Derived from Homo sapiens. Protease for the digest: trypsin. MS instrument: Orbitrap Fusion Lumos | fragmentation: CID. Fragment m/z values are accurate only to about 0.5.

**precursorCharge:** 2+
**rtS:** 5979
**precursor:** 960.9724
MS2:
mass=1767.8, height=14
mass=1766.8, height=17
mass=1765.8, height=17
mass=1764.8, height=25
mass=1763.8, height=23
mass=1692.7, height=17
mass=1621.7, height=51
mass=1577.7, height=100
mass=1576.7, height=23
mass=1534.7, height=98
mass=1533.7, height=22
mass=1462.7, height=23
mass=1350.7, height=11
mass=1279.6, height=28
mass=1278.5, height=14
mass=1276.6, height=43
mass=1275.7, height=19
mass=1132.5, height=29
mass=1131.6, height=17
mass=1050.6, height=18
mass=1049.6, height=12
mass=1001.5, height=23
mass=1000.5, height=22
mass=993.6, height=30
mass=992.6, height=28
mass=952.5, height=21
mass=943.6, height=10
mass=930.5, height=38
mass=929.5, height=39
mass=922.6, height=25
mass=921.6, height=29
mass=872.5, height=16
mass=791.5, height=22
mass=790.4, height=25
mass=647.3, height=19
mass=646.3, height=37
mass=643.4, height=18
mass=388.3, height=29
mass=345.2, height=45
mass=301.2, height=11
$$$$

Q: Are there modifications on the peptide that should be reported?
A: Yes. Modification(s): a TMT 6/10/11-plex tag on the N-terminus.

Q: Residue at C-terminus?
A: Arginine, i.e. R.

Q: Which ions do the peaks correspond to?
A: 345.2 y3 | 646.3 y6 | 872.5 y8 | 929.5 y9 | 1000.5 y10 | 1131.6 y11 | 1278.5 y12 | 1533.7 y15 | 301.2 b1 | 388.3 b2 | 643.4 b5 | 790.4 b6 | 921.6 b7 | 992.6 b8 | 1049.6 b9 | 1275.7 b11 | 1576.7 b14 | 647.3 y6 iso1

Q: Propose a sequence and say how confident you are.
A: (+229.16)-ASPSAFMAGPEGEDLGR
Probability: 0.99